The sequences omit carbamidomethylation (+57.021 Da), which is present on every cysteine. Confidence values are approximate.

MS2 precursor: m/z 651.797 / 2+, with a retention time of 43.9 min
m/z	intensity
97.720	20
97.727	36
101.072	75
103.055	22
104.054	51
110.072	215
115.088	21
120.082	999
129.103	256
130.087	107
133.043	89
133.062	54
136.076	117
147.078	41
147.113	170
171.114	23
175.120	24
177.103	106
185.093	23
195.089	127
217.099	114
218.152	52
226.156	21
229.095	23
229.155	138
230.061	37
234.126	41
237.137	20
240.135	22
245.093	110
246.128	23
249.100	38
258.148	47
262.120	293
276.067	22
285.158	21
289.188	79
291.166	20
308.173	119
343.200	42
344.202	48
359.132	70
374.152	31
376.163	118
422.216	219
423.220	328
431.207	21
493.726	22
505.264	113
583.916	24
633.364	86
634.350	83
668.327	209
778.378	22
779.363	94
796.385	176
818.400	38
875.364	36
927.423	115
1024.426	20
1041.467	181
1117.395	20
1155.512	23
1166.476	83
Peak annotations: 147.113 -> y1, 218.152 -> y2, 289.188 -> y3, 505.264 -> y5, 668.327 -> y6, 796.385 -> y7, 927.423 -> y8, 1041.467 -> y9, 1155.512 -> y10, 262.120 -> b2, 376.163 -> b3, 129.103 -> y1-H2O, 130.087 -> y1-NH3, 778.378 -> y7-H2O, 779.363 -> y7-NH3, 245.093 -> b2-NH3, 359.132 -> b3-NH3, 234.126 -> a2, 229.095 -> int. NN, 374.152 -> int. NMQ, 101.072 -> imm Q, 104.054 -> imm M, 120.082 -> imm F, 136.076 -> imm Y
ID: FNNMQYSEAAK
Conf.: 99%
Calculated mass: 1301.5710 Da; Matched intensity: 58%; Backbone bonds with an ion: 9 of 10; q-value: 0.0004; Protein: Clathrin heavy chain (NEMVEDRAFT_v1g163153, A7RVC0); Species: Nematostella vectensis; Residues the ladder does not order: S7-E8

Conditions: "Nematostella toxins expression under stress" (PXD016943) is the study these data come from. Biological source: Nematostella vectensis. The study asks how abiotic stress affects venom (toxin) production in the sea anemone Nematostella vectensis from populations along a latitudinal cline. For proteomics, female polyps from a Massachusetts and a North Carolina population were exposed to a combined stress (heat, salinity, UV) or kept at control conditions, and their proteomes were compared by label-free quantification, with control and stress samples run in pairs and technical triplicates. Sample details: material: whole polyps (3 females pooled); strain: North Carolina population; treatment: control (20 °C, normal conditions). The peptides come from proteins digested with trypsin. The spectra come from Q Exactive, and fragmentation was by HCD.